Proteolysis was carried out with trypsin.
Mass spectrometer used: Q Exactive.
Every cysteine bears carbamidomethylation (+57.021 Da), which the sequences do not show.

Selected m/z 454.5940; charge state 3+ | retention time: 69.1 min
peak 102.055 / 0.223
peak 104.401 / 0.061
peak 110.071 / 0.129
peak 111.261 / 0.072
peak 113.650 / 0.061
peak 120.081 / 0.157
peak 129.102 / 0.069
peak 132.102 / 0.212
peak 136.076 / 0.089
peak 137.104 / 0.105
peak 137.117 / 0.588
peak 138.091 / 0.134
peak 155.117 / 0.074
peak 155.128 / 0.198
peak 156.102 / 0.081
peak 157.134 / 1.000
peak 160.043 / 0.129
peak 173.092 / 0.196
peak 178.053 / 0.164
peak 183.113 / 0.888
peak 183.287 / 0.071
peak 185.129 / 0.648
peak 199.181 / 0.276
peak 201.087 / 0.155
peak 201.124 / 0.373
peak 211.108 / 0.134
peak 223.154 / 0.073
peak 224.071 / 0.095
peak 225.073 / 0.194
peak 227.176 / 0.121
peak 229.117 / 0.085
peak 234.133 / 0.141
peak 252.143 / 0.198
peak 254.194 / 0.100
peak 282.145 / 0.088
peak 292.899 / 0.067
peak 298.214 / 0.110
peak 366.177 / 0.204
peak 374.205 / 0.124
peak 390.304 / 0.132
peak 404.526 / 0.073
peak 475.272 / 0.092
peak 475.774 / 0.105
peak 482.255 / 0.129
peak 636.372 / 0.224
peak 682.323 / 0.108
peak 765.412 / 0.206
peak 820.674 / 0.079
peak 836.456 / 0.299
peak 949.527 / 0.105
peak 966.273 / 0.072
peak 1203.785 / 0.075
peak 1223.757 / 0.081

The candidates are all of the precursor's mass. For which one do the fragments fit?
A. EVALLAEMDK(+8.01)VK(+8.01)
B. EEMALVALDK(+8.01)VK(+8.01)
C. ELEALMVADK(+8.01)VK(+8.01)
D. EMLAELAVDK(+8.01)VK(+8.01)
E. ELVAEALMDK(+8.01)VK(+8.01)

Candidate A: EVALLAEMDK(+8.01)VK(+8.01). Matching b and y ions: 9 for A, 3 for B, 3 for C, 3 for D and 6 for E.

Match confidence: 0.99
Peak assignments:
mz,ion
155.128,y1
254.194,y2
390.304,y3
636.372,y5
765.412,y6
836.456,y7
949.527,y8
475.272,y8^2+
229.117,b2
137.117,y1-18
374.205,y6-18^2+
211.108,b2-18
282.145,b3-18
102.055,a1
201.124,a2
298.214,ALL internal
482.255,MDK(+8.01)V internal
475.774,y8^2+ isotope